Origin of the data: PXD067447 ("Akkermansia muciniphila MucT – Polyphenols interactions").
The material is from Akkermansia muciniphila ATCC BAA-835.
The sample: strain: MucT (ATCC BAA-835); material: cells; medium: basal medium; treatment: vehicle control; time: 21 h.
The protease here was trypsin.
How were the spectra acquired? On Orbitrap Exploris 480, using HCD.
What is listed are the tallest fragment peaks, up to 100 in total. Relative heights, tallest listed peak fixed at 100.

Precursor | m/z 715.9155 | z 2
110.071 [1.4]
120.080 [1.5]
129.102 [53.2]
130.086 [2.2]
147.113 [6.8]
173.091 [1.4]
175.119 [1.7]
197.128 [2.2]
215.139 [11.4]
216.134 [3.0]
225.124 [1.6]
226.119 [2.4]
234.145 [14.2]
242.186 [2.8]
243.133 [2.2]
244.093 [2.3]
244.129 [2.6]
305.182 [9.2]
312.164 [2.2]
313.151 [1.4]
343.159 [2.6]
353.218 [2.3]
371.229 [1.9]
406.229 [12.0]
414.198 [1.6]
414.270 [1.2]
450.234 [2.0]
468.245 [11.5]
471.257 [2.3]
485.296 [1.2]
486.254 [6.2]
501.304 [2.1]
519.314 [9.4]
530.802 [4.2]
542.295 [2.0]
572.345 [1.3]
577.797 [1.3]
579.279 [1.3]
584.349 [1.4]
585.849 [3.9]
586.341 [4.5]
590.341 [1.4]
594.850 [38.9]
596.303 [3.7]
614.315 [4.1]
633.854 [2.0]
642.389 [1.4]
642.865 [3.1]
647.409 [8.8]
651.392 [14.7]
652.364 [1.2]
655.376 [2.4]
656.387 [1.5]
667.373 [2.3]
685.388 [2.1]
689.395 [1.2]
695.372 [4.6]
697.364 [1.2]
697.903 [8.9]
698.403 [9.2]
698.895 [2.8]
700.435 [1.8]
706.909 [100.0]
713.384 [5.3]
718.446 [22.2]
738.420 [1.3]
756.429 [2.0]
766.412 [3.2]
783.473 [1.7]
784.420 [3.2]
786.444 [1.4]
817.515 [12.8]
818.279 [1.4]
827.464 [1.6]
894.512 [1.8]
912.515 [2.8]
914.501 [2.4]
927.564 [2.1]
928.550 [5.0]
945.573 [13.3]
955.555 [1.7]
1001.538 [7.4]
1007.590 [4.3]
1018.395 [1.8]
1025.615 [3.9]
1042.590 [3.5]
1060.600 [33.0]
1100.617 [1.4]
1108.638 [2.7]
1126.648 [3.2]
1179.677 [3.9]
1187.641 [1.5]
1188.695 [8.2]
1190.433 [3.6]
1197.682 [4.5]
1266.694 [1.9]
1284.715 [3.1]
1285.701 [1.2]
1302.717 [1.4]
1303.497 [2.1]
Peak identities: [(147.113, "y1 +K"), (234.145, "y2 +S"), (305.182, "y3 +A"), (406.229, "y4 +T"), (519.314, "y5 +L"), (647.409, "y6 +K"), (718.446, "y7 +A"), (817.515, "y8 +V"), (945.573, "y9 +Q"), (1060.600, "y10 +D"), (530.802, "y10 2+"), (1188.695, "y11 +K"), (594.850, "y11 2+"), (651.392, "y12 2+ +L"), (243.133, "b2 +EL"), (371.229, "b3 +K"), (486.254, "b4 +D"), (614.315, "b5 +Q"), (713.384, "b6 +V"), (784.420, "b7 +A"), (912.515, "b8 +K"), (1126.648, "b10 +LT"), (1197.682, "b11 +A"), (1284.715, "b12 +S"), (642.865, "b12 2+"), (129.102, "y1-H2O"), (130.086, "y1-NH3"), (216.134, "y2-H2O"), (501.304, "y5-H2O"), (700.435, "y7-H2O"), (927.564, "y9-H2O"), (928.550, "y9-NH3"), (1042.590, "y10-H2O"), (585.849, "y11-H2O 2+"), (586.341, "y11-NH3 2+"), (642.389, "y12-H2O 2+"), (225.124, "b2-H2O"), (353.218, "b3-H2O"), (468.245, "b4-H2O"), (596.303, "b5-H2O"), (695.372, "b6-H2O"), (766.412, "b7-H2O"), (894.512, "b8-H2O"), (1007.590, "b9-H2O"), (1108.638, "b10-H2O"), (1179.677, "b11-H2O"), (590.341, "b11-H2O 2+"), (1266.694, "b12-H2O"), (633.854, "b12-H2O 2+"), (215.139, "a2"), (685.388, "a6"), (756.429, "a7"), (706.909, "parent-H2O 2+"), (173.091, "int TA"), (242.186, "int LK"), (244.093, "int DQ"), (244.129, "int KD"), (343.159, "int DQV"), (414.198, "int DQVA"), (414.270, "int AKLT"), (471.257, "int KDQV")]
Rank 1: ELKDQVAKLTASK - confident, 99%
Elemental formula: C62H111N17O21; Theoretical neutral mass: 1429.8140 Da; Explained intensity: 85%; Bonds covered: 12 of 12; From protein: Histone family protein DNA-binding protein (Amuc_0281, B2UMR7); Species: Akkermansia muciniphila